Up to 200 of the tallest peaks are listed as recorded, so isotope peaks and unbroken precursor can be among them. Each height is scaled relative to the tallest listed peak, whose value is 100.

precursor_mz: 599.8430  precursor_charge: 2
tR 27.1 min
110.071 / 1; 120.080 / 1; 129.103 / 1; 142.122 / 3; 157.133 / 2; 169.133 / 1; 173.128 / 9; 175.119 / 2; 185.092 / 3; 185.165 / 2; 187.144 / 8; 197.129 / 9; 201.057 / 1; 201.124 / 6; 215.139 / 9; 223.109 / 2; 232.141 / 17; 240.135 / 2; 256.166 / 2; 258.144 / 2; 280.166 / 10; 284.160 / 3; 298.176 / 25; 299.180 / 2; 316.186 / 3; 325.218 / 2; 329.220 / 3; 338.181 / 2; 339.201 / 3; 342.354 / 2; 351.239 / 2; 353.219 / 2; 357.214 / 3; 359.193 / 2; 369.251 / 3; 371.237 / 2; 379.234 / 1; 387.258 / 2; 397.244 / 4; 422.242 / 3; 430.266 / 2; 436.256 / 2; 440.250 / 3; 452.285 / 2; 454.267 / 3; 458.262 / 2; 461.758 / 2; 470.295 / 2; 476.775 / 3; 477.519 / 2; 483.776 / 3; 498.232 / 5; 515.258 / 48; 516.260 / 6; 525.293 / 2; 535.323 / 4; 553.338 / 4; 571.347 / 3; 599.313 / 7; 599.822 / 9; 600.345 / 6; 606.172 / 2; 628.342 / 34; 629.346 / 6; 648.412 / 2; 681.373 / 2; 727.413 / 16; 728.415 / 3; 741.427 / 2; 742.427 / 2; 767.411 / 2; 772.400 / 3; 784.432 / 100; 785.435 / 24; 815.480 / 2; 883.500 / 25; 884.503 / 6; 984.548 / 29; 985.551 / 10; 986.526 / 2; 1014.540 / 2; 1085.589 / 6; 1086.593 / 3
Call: ITTVGVIPADGR
Chance of being right: 0.99
Mods: none; Elemental formula: C52H91N15O17; Cleavages seen: 9 of 11; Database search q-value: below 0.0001; Protein: Cytochrome c-type biogenesis protein CcmF (ccmF, A0A0D8FSX0); Organism: Ferrimicrobium acidiphilum; Residues whose order the peaks leave open: P8-D10
What each peak is:
m/z 175.119: y1
m/z 232.141: y2
m/z 515.258: y5
m/z 628.342: y6
m/z 727.413: y7
m/z 784.432: y8
m/z 883.500: y9
m/z 984.548: y10
m/z 1085.589: y11
m/z 215.139: b2
m/z 316.186: b3
m/z 571.347: b6
m/z 498.232: y5-NH3
m/z 767.411: y8-NH3
m/z 483.776: y10-H2O^2+
m/z 197.129: b2-H2O
m/z 298.176: b3-H2O
m/z 397.244: b4-H2O
m/z 454.267: b5-H2O
m/z 553.338: b6-H2O
m/z 187.144: a2
m/z 173.128: int. TV-CO
m/z 201.124: int. TV
m/z 240.135: int. TVG-H2O
m/z 256.166: int. VGV
m/z 258.144: int. TVG
m/z 357.214: int. TVGV
m/z 359.193: int. TTVG
m/z 369.251: int. VGVI
m/z 299.180: b3-H2O isotope
m/z 516.260: y5 isotope
m/z 629.346: y6 isotope
m/z 728.415: y7 isotope
m/z 785.435: y8 isotope
m/z 884.503: y9 isotope
m/z 985.551: y10 isotope
m/z 1086.593: y11 isotope

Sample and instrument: The sample was obtained from Ferrimicrobium acidiphilum DSM 19497. The sample: strain: DSM 19497; material: cells. Enzyme: trypsin. Run on Orbitrap Fusion, fragmented with HCD.